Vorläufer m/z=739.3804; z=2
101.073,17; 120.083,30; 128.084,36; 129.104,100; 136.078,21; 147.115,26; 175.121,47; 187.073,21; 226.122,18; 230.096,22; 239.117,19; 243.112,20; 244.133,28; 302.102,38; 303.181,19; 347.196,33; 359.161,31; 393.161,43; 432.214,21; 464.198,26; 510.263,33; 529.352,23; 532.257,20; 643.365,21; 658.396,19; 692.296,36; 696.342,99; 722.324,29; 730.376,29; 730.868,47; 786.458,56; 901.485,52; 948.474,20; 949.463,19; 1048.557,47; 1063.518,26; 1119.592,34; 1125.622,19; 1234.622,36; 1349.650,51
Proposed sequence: KDDAFDQELLQR
Estimated confidence: 0.99
Modified residues: none | Chemical formula: C63H100N18O23 | Calculated mass: 1476.7209 Da | Precursor error: +17.2 ppm | Cleavages seen: 10 of 11 | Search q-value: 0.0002 | Protein match: DUF924 family protein (RAK27_09745, A0AAW9K5K9) | Taxon: Carnobacterium maltaromaticum | Observed mass: 1476.746 Da
Matched peaks: 101.073 is imm(Q), 120.083 is imm(F), 175.121 is y1, 187.073 is internal DA, 226.122 is b2-H2O, 244.133 is b2, 302.102 is internal DDA, 303.181 is y2, 359.161 is b3, 529.352 is y4, 658.396 is y5, 692.296 is b6, 730.376 is precursor-H2O++, 730.868 is precursor-NH3++, 786.458 is y6, 901.485 is y7, 1048.557 is y8, 1119.592 is y9, 1234.622 is y10, 1349.650 is y11

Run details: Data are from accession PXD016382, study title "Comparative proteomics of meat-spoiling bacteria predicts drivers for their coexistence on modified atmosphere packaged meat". The sample: material: bacterial cells; medium: meat simulation medium; time: exponential growth phase. Protease: trypsin. Instrument = Q Exactive HF-X; fragmentation = HCD.